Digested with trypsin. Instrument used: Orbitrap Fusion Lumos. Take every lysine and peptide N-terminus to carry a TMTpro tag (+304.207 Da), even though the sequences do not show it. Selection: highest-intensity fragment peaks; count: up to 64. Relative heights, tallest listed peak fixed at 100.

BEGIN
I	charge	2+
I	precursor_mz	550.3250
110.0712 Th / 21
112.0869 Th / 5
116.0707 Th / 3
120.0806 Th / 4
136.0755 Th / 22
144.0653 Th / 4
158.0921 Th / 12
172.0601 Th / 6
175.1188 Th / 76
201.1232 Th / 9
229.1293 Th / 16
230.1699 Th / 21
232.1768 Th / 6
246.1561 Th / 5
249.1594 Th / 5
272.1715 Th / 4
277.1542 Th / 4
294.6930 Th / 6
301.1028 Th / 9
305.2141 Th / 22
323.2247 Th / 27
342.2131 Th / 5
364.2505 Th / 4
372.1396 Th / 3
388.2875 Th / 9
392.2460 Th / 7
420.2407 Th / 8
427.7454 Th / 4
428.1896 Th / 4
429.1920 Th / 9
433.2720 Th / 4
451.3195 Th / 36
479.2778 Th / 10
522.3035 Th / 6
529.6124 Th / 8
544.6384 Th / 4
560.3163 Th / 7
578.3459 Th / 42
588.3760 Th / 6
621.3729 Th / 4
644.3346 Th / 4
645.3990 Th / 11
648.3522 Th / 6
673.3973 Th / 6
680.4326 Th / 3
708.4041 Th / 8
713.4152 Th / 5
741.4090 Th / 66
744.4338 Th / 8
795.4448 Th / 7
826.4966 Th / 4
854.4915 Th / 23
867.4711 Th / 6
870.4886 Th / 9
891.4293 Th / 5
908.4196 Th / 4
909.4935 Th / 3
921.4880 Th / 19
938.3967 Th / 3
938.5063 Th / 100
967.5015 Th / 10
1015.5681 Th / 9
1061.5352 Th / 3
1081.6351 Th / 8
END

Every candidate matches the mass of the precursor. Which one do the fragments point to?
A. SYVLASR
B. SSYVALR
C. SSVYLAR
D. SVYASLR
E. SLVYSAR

The answer is C. Ion matches (b and y): 3 for A, 6 for B, 10 for C, 3 for D and 5 for E.

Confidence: near certain, 99%
Identified fragments: 112.0869 = imm. R-NH3, 136.0755 = imm. Y, 158.0921 = y1-NH3, 175.1188 = y1, 229.1293 = y2-NH3, 246.1561 = y2, 305.2141 = intact tag, 342.2131 = y3-NH3, 364.2505 = a1, 392.2460 = b1, 479.2778 = b2, 522.3035 = y4, 578.3459 = b3, 621.3729 = y5, 708.4041 = y6, 713.4152 = a4, 741.4090 = b4, 826.4966 = a5, 854.4915 = b5